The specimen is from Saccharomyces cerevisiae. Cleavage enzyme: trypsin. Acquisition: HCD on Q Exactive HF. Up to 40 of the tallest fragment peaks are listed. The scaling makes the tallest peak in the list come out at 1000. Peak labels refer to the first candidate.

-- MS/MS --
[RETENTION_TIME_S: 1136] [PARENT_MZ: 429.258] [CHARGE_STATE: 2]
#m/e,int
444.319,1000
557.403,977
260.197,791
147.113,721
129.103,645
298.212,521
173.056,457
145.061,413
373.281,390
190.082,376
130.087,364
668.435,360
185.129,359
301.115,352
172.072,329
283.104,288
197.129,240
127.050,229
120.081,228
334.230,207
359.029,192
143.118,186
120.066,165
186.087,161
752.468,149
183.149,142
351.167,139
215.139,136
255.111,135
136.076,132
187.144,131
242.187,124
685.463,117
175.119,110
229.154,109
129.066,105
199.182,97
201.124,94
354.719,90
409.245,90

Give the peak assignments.
147.113: y1 +K
260.197: y2 +L
373.281: y3 +L
444.319: y4 +A
557.403: y5 +I
685.463: y6 +Q
173.056: b2 +DG
301.115: b3 +Q
129.103: y1-H2O
130.087: y1-NH3
242.187: y2-H2O
668.435: y6-NH3
283.104: b3-H2O
145.061: a2
185.129: int(IA)
186.087: int(GQ)
298.212: int(IAL)

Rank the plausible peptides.
DGQIALLK 99%

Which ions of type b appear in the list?
b2 and b3.

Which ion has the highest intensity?
Identity of m/z 444.319: y4 - the last 4 residues (ALLK), charge 1+.